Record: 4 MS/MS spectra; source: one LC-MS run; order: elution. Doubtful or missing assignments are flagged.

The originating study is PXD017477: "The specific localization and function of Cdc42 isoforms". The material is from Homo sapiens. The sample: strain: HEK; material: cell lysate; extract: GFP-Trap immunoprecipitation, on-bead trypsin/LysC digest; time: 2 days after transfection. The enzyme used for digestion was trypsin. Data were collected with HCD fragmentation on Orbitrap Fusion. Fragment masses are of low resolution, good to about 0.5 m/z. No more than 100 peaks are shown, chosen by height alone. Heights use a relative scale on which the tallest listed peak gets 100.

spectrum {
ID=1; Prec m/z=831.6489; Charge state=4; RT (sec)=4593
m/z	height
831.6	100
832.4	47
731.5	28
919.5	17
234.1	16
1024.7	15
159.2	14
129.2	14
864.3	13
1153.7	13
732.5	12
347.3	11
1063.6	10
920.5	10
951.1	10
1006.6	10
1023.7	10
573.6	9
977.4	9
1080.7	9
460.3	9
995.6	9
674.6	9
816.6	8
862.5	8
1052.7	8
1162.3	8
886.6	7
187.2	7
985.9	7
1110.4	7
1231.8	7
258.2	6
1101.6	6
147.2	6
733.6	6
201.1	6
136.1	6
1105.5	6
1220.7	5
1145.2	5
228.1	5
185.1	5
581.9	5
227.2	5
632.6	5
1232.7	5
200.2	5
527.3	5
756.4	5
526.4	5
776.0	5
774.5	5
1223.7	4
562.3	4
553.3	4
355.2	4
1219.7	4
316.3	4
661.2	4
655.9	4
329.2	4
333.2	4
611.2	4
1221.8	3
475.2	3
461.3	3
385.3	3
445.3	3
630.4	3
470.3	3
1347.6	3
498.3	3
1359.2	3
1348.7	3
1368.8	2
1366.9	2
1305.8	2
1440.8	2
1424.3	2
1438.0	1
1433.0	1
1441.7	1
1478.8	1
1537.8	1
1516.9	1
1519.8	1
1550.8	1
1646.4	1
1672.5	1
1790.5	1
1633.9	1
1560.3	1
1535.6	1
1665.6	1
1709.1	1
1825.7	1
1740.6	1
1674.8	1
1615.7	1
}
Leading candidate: no reliable match

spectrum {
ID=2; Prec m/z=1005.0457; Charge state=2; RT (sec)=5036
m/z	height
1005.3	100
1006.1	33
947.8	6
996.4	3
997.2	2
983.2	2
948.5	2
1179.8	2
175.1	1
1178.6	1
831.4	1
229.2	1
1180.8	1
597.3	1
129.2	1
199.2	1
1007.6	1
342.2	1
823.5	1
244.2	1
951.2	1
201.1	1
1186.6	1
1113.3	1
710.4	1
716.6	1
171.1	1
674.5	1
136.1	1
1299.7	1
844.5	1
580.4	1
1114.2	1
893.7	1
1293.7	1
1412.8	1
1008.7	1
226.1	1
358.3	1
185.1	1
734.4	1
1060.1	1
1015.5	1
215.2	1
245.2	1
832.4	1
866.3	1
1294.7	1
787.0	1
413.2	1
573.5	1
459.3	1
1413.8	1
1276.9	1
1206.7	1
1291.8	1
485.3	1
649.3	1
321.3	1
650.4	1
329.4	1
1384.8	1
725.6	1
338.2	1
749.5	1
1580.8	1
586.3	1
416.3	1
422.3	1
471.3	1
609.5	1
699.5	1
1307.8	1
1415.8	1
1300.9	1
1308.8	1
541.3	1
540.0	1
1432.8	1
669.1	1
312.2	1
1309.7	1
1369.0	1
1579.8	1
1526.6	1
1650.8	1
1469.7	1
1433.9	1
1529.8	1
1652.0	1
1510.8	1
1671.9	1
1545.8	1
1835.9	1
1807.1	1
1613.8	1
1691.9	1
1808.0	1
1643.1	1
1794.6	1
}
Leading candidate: N(+0.98)ILAFRDQNILLGTTYR
Reliability: 99%
Formula: C90H145N25O27
Matched intensity: 13%
Bond coverage: 13 of 16
Ions assigned: y16++ 947.8, precursor-H2O++ 996.4, y1+ 175.1, y10+ 1178.6, b7+ 831.4, b2+ 229.2, y5+ 597.3, b3+ 342.2, y7+ 823.5, a2+ 201.1, b10+ 1186.6, y6+ 710.4, Imm-Y 136.1, b11+ 1299.7, y11+ 1293.7, b12+ 1412.8, b7+ isotope 832.4, y11+ isotope 1294.7, b4+ 413.2, b12+ isotope 1413.8, a12+ 1384.8, y12++ 725.6, y2+ 338.2, b11+ isotope 1300.9, y12-NH3+ 1432.8, y13-NH3+ 1579.8, y14-NH3+ 1650.8, b13+ 1469.7, y12-NH3+ isotope 1433.9, y14-NH3+ isotope 1652.0, b15+ 1671.9

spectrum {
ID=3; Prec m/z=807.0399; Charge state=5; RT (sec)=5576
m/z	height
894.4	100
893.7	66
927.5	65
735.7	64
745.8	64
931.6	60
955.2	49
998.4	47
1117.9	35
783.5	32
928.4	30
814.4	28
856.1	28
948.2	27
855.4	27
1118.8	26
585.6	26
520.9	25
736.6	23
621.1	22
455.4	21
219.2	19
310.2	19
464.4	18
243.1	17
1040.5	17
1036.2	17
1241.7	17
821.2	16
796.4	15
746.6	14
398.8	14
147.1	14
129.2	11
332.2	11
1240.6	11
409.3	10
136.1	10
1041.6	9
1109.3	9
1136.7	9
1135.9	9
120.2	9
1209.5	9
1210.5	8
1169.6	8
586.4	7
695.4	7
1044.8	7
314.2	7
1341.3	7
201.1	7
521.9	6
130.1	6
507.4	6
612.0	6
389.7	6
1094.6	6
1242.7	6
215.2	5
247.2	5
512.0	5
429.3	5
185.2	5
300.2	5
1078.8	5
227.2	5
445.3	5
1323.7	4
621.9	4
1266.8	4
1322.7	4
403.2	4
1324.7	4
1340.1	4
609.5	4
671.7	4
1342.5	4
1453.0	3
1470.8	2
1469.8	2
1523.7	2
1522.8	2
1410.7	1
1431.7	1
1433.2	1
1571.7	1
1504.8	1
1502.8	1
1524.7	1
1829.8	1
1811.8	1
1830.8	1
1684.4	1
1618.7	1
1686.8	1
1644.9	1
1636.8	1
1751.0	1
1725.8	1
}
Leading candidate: KDGNAS[-18.0106]GTTLLEALDCILPPTRPTDKPLRLPLQDVYK
Reliability: 15%
Next best: KDGNASGT[-18.0106]TLLEALDCILPPTRPTDKPLRLPLQDVYK, probability 10%; KD[-18.0106]GNASGTTLLEALDCILPPTRPTDKPLRLPLQDVYK, probability 10%
Ions assigned (first sequence): y23+++ 893.7, b10+ 927.5, y12++ 735.7, y19+++ 745.8, y24+++ 931.6, y25+++ 955.2, y19++ 1117.9, y20+++ 783.5, b10+ isotope 928.4, b9+ 814.4, b19++ 948.2, y22+++ 855.4, b12++ 585.6, b11++ 520.9, b13++ 621.1, b10-H2O++ 455.4, y2+ 310.2, b10++ 464.4, b11+ 1040.5, b35+++ 1241.7, y21+++ 821.2, b9-H2O+ 796.4, y1+ 147.1, y1-H2O+ 129.2, b13+ 1240.6, y3+ 409.3, Imm-Y 136.1, b11+ isotope 1041.6, b12+ 1169.6, b8-H2O+ 695.4, y4-NH3+ 507.4, b2-NH3+ 227.2, y11-H2O+ 1323.7, y23++ 1340.1, y11++ 671.7, y12-NH3+ 1453.0, b16+ 1571.7

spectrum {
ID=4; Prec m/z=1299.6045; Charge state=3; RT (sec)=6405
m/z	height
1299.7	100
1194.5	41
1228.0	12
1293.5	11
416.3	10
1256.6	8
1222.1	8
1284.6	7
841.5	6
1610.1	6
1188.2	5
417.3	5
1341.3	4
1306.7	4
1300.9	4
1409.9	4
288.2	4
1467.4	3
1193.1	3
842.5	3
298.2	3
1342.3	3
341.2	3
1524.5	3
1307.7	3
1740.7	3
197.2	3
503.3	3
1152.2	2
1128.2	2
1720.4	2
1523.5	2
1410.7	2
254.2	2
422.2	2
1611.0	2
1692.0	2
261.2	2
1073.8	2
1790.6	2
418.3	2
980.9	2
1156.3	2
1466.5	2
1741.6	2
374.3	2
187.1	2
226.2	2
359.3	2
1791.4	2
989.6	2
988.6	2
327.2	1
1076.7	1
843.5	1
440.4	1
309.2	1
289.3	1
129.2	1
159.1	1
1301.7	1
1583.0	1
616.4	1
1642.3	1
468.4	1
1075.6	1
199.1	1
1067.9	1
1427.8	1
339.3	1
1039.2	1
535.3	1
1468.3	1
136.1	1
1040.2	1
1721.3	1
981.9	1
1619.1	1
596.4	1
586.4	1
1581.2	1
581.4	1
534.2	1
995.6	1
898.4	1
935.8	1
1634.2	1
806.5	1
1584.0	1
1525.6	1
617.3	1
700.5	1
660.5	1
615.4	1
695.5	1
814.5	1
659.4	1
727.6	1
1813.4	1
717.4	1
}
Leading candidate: GTISVGVDATDLFDRYDEEYEDVSGSSFPQIEINK via the M+1 peak
Reliability: 30%
Next best: GTISVGVDATDLFDRYDEEYEDVSGSSFPQ(+0.98)IEINK, probability 20%
Ions assigned (first sequence): precursor-H2O+++ 1293.5, y7+ 841.5, y12+ 1306.7, y7+ isotope 842.5, b4-H2O+ 341.2, y12+ isotope 1307.7, y4+ 503.3, b3-H2O+ 254.2, y2+ 261.2, y3+ 374.3, b4+ 359.3, y8+ 988.6, y1-H2O+ 129.2, b2+ 159.1, y5+ 616.4, y9+ 1075.6, Imm-Y 136.1, b7-H2O+ 596.4